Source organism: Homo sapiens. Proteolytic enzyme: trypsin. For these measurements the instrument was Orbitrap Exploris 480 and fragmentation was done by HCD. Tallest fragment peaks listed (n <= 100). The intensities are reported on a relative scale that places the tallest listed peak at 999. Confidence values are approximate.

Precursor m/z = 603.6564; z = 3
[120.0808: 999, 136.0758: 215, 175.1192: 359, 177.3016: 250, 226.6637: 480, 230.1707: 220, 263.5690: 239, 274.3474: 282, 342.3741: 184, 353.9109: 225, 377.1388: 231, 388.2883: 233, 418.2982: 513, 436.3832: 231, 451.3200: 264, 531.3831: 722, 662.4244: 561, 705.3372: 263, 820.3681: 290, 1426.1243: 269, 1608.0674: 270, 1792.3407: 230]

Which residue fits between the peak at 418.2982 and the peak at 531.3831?
Gap of 113.0849 observed, consistent with residue mass 113.0841 for leucine or isoleucine (L/I).

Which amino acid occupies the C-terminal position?
R, that is, arginine.

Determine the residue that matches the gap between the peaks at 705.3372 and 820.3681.
The interval measures 115.0309 and matches aspartate (D), residue mass 115.0269.

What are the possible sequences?
(+304.21)-LIMLVDDFYYGR
Assignment confidence: 0.99

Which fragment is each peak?
F immonium (120.0808), Y immonium (136.0758), y1 (175.1192), b1 (418.2982), b2 (531.3831), b3 (662.4244), y5 (705.3372), y6 (820.3681)

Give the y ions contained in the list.
y1, y5 and y6.

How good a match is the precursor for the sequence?
The computed m/z is 603.6574; the error is therefore -1.6 ppm.

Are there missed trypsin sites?
Missed cleavages: none.

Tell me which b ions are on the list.
b1, b2 and b3.